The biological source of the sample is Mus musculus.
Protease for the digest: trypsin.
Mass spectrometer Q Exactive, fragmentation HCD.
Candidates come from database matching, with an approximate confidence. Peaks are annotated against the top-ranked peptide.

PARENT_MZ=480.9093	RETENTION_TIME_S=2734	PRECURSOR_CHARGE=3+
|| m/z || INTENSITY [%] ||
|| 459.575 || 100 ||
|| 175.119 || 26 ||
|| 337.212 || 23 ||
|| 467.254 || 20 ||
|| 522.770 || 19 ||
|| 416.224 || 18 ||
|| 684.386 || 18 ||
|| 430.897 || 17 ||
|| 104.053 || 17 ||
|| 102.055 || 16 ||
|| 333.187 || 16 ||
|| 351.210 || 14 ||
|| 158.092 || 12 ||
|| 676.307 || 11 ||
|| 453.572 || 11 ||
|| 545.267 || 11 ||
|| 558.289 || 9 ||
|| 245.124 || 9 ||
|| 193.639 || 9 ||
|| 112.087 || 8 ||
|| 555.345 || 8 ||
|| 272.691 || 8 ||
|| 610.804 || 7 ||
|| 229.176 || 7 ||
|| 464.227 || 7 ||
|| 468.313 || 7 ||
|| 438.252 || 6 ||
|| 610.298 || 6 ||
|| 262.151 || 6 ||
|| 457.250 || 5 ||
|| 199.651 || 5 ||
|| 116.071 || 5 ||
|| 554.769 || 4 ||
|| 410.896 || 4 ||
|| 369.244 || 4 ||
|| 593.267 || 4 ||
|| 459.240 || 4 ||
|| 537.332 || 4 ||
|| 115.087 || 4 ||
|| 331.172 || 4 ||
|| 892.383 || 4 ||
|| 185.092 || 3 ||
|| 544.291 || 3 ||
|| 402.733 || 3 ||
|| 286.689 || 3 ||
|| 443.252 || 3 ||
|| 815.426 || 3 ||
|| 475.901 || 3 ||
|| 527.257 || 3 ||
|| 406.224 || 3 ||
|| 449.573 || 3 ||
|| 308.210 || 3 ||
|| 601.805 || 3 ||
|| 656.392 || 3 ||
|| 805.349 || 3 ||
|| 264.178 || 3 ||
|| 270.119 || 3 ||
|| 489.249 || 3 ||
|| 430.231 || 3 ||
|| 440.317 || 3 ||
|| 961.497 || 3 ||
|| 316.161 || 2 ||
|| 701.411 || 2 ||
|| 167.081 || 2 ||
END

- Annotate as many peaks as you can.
  175.119 (y1 +R), 262.151 (y2 +S), 333.187 (y3 +A), 464.227 (y4 +M), 593.267 (y5 +E), 193.639 (b1(2+) +[TMT6plex]-R), 286.689 (b3(2+) +VS), 701.411 (b4 +E), 351.210 (b4(2+)), 489.249 (b6(2+) +M[Oxidation]E), 554.769 (b7(2+) +M), 158.092 (y1-NH3), 245.124 (y2-NH3), 316.161 (y3-NH3), 676.307 (y6-CH4SO), 805.349 (y7-CH4SO), 892.383 (y8-CH4SO), 468.313 (b2-NH3), 555.345 (b3-NH3), 684.386 (b4-NH3), 459.575 (parent-CH4SO(3+)), 102.055 (imm E), 104.053 (imm M), 112.087 (imm R-NH3)

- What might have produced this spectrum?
  [TMT6plex]-RVSEM[Oxidation]EMASR, 98%